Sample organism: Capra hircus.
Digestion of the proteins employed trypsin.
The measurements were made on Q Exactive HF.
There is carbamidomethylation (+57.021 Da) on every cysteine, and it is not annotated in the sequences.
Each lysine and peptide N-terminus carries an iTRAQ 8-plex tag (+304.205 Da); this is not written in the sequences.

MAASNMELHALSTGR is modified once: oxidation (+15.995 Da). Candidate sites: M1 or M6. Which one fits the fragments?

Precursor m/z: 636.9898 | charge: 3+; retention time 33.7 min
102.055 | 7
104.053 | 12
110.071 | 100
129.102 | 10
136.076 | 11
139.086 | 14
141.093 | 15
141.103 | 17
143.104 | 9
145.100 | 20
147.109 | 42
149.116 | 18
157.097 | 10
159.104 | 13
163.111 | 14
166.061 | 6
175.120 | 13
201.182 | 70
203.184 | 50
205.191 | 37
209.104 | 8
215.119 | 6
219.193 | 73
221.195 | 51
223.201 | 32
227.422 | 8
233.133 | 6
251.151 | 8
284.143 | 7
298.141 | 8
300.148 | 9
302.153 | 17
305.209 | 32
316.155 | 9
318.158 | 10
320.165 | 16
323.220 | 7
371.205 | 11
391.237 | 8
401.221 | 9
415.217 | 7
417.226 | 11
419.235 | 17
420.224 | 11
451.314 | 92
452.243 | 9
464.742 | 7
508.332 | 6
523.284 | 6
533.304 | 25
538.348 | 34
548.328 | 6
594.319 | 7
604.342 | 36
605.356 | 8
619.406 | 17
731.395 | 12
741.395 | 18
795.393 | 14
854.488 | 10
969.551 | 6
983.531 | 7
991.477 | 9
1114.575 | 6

The site is M1, that is, M(ox)AASNMELHALSTGR. The assignment to M1 agrees with b1 at 452.243, b3 at 594.319 and b5 at 795.393, while the assignment to M6 does not.

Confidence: 99%
Assigned peaks: 175.120 is y1, 420.224 is y4, 533.304 is y5, 604.342 is y6, 741.395 is y7, 371.205 is y7^2+, 854.488 is y8, 983.531 is y9, 1114.575 is y10, 452.243 is b1, 523.284 is b2, 594.319 is b3, 795.393 is b5, 419.235 is y8-NH3^2+, 731.395 is b5-CH4SO, 991.477 is b7-CH4SO, 102.055 is immonium E, 104.053 is immonium M, 110.071 is immonium H